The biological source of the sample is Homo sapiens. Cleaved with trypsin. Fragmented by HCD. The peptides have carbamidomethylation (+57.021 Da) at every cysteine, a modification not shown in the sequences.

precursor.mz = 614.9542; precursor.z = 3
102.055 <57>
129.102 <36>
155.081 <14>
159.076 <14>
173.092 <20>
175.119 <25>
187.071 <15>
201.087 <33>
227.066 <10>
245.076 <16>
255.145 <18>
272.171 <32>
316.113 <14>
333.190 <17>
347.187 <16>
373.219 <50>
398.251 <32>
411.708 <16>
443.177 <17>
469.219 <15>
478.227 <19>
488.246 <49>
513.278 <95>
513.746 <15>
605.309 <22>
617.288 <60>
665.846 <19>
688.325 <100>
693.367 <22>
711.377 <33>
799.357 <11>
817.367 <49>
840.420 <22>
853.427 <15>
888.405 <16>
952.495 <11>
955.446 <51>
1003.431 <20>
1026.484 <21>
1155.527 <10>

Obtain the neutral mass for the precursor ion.
Applying (m/z − 1.00728) × 3 yields 1841.841 Da.

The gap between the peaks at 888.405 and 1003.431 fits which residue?
The gap amounts to 115.026; the matching residue is aspartate (D) at residue mass 115.027.

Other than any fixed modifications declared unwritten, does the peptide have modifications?
No modifications to list.

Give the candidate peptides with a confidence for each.
RIQDPTEDAEAEDTPR
How sure: 99%

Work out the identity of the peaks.
- y6, 688.325
- b4, 513.278
- y5, 617.288
- imm. E, 102.055
- b8, 955.446
- y3, 373.219
- y4, 488.246
- y7, 817.367
- b6, 711.377
- int AE, 201.087
- y2, 272.171
- b3, 398.251
- y1, 175.119
- b7, 840.420
- b6-18, 693.367
- b9, 1026.484
- y9, 1003.431
- int AE-28, 173.092
- b8^2+, 478.227
- y2-17, 255.145
- int DPTE, 443.177
- b7-18^2+, 411.708
- b6-18^2+, 347.187
- int ED, 245.076
- y8, 888.405
- int DA, 187.071
- b8-18^2+, 469.219
- b9^2+, 513.746
- int EDA, 316.113
- int DA-28, 159.076
- y7-18, 799.357
- b10, 1155.527
- int ED-18, 227.066

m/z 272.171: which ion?
The signal at m/z 272.171 corresponds to y2, namely the last 2 residues (PR), charge 1+.

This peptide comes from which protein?
Histone-lysine N-methyltransferase NSD2 (NSD2, O96028), residues 531 to 546.

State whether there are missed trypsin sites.
1, namely after R1.

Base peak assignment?
The ion at m/z 688.325 is y6, corresponding to the last 6 residues (AEDTPR), charge 1+.